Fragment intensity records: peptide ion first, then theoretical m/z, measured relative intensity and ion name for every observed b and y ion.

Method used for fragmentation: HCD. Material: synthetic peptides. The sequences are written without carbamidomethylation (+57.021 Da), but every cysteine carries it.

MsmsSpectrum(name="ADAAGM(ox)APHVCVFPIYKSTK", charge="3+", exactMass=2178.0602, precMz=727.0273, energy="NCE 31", mz=np.array([147.113, 187.071, 248.160, 258.108, 329.146, 335.193, 386.167, 418.747, 463.287, 469.213, 492.282, 533.202, 626.351, 671.365, 739.435, 739.895, 788.421, 823.940, 836.488, 897.458, 925.968, 961.487, 983.556, 997.005, 1054.519, 1082.625, 1196.519, 1242.655, 1341.724, 1575.835]), intensity=np.array([6.8, 94.0, 6.2, 99.9, 10.7, 31.6, 1.6, 12.7, 18.1, 1.7, 4.9, 3.4, 26.0, 1.3, 4.4, 14.9, 53.5, 19.2, 67.4, 12.3, 100.0, 64.0, 19.5, 36.0, 6.0, 7.4, 1.7, 22.4, 8.1, 4.3]), ann=["y1", "b2", "y2", "b3", "b4", "y3", "b5", "y7^2", "y4", "b10^2", "y8^2", "b6", "y5", "y11^2", "y6", "y12^2", "y13^2", "y14^2", "y7", "y15^2", "y16^2", "y17^2", "y8", "y18^2", "y19^2", "y9", "b12", "y10", "y11", "y13"])

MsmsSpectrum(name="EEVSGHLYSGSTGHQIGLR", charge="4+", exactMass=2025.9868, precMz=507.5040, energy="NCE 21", mz=np.array([175.119, 259.092, 288.203, 323.514, 342.521, 345.224, 358.161, 362.217, 371.532, 390.727, 425.886, 441.251, 458.309, 481.216, 484.767, 509.267, 513.278, 528.274, 556.794, 557.285, 586.367, 590.308, 633.322, 638.326, 694.868, 752.357]), intensity=np.array([0.5, 2.5, 0.2, 0.3, 0.2, 0.7, 0.2, 0.4, 1.8, 1.1, 0.6, 1.6, 0.7, 0.2, 2.9, 3.1, 7.1, 21.4, 17.5, 100.0, 0.9, 32.9, 1.6, 5.0, 2.2, 0.3]), ann=["y1", "b2", "y2", "y9^3", "y10^3", "y3", "b3", "y6^2", "y11^3", "y7^2", "y12^3", "y8^2", "y4", "b14^3", "y9^2", "y14^3", "y10^2", "y15^3", "y11^2", "y16^3", "y5", "y17^3", "y18^3", "y12^2", "y13^2", "b7"])

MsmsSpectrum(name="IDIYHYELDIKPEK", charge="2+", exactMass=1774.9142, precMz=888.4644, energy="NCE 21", mz=np.array([342.202, 373.208, 501.303, 614.387, 636.335, 642.325, 717.867, 729.414, 774.409, 805.388, 815.412, 842.498, 934.430, 971.541, 1134.604, 1162.542, 1271.663, 1275.626, 1403.721]), intensity=np.array([14.4, 100.0, 22.9, 59.3, 35.5, 41.0, 36.1, 12.7, 57.4, 23.1, 17.6, 14.7, 14.4, 25.7, 27.0, 56.7, 19.5, 31.1, 49.7]), ann=["b3", "y3", "y4", "y5", "y10^2", "b5", "y11^2", "y6", "y12^2", "b6", "b13^2", "y7", "b7", "y8", "y9", "b9", "y10", "b10", "b11"])

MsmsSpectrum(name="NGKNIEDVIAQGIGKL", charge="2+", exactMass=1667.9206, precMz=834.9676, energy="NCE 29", mz=np.array([132.102, 260.197, 300.167, 317.218, 414.210, 430.302, 487.324, 527.294, 620.320, 656.336, 686.420, 749.435, 769.420, 771.363, 777.946, 799.504, 870.432, 898.572, 983.516, 1013.599, 1142.642, 1239.633, 1255.726, 1352.717, 1369.769]), intensity=np.array([28.8, 36.2, 36.5, 100.0, 52.9, 23.8, 72.9, 60.0, 15.3, 27.8, 64.6, 34.1, 41.8, 31.0, 37.6, 30.8, 28.7, 19.8, 25.1, 49.1, 80.1, 18.6, 60.4, 39.1, 82.5]), ann=["y1", "y2", "b3", "y3", "b4", "y4", "y5", "b5", "b12^2", "b6", "y7", "y14^2", "b15^2", "b7", "y15^2", "y8", "b8", "y9", "b9", "y10", "y11", "b12", "y12", "b13", "y13"])

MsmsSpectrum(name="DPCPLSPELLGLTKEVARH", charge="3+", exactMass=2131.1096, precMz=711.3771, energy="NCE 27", mz=np.array([156.077, 213.087, 373.118, 583.254, 731.922, 775.438, 831.981, 880.507, 960.522]), intensity=np.array([24.3, 6.0, 31.2, 3.0, 21.3, 19.2, 5.2, 100.0, 14.0]), ann=["y1", "b2", "b3", "b5", "y13^2", "y14^2", "y15^2", "y16^2", "y17^2"])

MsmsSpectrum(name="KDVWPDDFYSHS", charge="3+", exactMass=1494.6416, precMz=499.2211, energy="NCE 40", mz=np.array([106.050, 243.109, 244.129, 247.106, 265.142, 330.141, 343.198, 484.193, 493.204, 529.277, 640.273, 741.357, 755.299, 856.384, 870.326]), intensity=np.array([44.5, 100.0, 33.0, 6.8, 7.5, 64.6, 29.9, 2.9, 40.6, 64.0, 12.4, 4.7, 9.9, 8.3, 6.8]), ann=["y1", "y2", "b2", "y4^2", "b4^2", "y3", "b3", "y8^2", "y4", "b4", "y5", "b6", "y6", "b7", "y7"])

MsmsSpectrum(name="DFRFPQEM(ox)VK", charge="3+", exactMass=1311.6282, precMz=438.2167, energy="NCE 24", mz=np.array([147.113, 210.106, 246.181, 261.633, 263.103, 283.640, 332.166, 374.189, 393.217, 396.195, 419.204, 447.723, 460.717, 522.259, 525.774, 534.234, 566.272, 599.308, 650.318, 663.325, 747.371, 791.383, 894.439, 920.426, 1067.462]), intensity=np.array([9.0, 3.4, 4.7, 0.8, 7.3, 3.6, 11.3, 24.3, 10.4, 7.0, 25.4, 2.3, 1.7, 50.2, 100.0, 0.9, 62.3, 20.1, 17.8, 0.6, 10.0, 3.7, 1.0, 0.6, 0.6]), ann=["y1", "b3^2", "y2", "y4^2", "b2", "b4^2", "b5^2", "y6^2", "y3", "b6^2", "b3", "y7^2", "b7^2", "y4", "y8^2", "b8^2", "b4", "y9^2", "y5", "b5", "y6", "b6", "y7", "b7", "b8"])